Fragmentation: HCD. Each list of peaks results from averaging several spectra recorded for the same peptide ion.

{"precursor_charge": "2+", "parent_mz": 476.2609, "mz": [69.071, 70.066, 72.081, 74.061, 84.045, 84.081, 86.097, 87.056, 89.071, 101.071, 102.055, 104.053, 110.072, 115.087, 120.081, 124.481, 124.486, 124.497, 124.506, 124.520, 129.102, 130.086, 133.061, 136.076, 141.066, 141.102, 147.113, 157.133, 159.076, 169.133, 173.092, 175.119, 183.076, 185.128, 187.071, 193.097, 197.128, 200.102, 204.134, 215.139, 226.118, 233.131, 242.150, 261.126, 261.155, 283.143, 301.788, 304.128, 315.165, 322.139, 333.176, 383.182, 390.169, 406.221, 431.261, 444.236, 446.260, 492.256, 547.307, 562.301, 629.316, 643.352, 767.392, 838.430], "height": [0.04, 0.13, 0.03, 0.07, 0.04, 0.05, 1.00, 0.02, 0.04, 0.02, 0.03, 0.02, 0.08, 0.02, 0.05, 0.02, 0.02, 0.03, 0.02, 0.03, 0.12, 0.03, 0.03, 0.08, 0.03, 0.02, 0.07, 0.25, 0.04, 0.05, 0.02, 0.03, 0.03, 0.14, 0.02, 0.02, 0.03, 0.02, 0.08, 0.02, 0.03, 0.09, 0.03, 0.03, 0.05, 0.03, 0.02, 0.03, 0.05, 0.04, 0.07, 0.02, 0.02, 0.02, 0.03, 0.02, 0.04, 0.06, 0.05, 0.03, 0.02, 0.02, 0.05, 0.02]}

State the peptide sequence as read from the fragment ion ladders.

Charge 2+ and m/z 476.2609 put the neutral mass of the precursor at 950.507 Da.

Start at 19.018 (water plus a proton) and follow the y series from the C-terminus:
y1 147.113: +128.095 = K
y2 204.134: +57.021 = G
y3 333.176: +129.042 = E
y4 446.260: +113.084 = L/I
y5 547.307: +101.047 = T
y7 767.392: +220.085 = a gap that could be G + Y
y8 838.430: +71.038 = A
Intact peptide (MH+) less the final y ion: 113.08 = L/I

From a start of one proton (1.007), the b ions read from the N-terminal end:
b2 185.128: +184.121 = a gap that could be A + L/I
b3 242.150: +57.022 = G

Joining the ladders at b 242.150 and y 547.307: 163.06 = Y

The sequence assigned to this spectrum is IAGYTLEGK, and its computed mass is 950.507 Da. Caveat: nothing in these steps tells L from I.

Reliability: 0.99
Labelled peaks: imm T at 74.061, imm E-H2O at 84.045, imm K-NH3 at 84.081, imm L/I at 86.097, imm E at 102.055, y1-H2O at 129.102, y1-NH3 at 130.086, imm Y at 136.076, y1 at 147.113, a2 at 157.133, internal-EG-CO at 159.076, b2 at 185.128, internal-EG at 187.071, internal-TL-H2O at 197.128, y2 at 204.134, internal-TL at 215.139, b3 at 242.150, internal-GYT-H2O at 304.128, y3-H2O at 315.165, internal-GYT at 322.139, y3 at 333.176, y4 at 446.260, y5 at 547.307, y7 at 767.392, y8 at 838.430